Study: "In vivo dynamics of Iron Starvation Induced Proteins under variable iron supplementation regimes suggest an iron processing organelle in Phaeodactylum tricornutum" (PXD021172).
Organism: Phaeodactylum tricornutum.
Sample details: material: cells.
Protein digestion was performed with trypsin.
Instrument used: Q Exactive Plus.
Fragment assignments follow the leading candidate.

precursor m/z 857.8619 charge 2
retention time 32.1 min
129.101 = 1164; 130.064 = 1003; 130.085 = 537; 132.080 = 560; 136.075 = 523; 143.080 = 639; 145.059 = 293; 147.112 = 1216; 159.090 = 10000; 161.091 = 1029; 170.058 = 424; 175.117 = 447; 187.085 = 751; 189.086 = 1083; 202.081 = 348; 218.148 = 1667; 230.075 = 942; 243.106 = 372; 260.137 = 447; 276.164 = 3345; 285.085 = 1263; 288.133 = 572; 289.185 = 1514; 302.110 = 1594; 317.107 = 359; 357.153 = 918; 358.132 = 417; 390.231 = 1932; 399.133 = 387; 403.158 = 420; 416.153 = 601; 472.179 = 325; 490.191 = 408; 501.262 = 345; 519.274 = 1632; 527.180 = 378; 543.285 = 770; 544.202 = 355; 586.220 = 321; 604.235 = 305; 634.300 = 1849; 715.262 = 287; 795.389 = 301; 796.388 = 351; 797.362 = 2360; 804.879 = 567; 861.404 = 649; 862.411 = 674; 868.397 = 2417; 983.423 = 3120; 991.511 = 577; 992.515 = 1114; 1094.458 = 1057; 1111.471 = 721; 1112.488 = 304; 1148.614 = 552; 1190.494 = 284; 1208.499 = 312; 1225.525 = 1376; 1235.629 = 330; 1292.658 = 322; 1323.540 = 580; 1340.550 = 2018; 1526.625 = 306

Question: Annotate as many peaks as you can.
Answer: 129.101 -> y1-H2O; 130.085 -> y1-NH3; 136.075 -> imm(Y); 143.080 -> internal AA; 147.112 -> y1; 159.090 -> imm(W); 161.091 -> a2; 189.086 -> b2; 202.081 -> internal DN-CO; 218.148 -> y2; 230.075 -> internal DN; 243.106 -> internal NQ; 260.137 -> internal TW-CO; 288.133 -> internal TW; 289.185 -> y3; 302.110 -> internal WD; 357.153 -> b3-H2O; 358.132 -> internal DNQ; 390.231 -> y4; 403.158 -> internal TWD; 416.153 -> internal WDN; 472.179 -> b4-H2O; 490.191 -> b4; 501.262 -> y5-H2O; 519.274 -> y5; 586.220 -> b5-H2O; 604.235 -> b5; 634.300 -> y6; 715.262 -> b6-NH3; 797.362 -> y7; 868.397 -> y8; 983.423 -> y9; 1094.458 -> y10-NH3; 1208.499 -> y11-NH3; 1225.525 -> y11; 1340.550 -> y12; 1526.625 -> y13

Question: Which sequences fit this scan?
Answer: STWDNQDAYDETAAK
Match probability: 99%

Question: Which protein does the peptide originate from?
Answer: phosphoenolpyruvate carboxykinase (ATP) (ptpepck, F1SXA3), residues 571 to 585.

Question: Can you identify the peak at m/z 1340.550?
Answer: Identity of m/z 1340.550: y12 - the last 12 residues (DNQDAYDETAAK), charge 1+.

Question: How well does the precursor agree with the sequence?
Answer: theoretical_mz=857.8632; error=-1.5 ppm.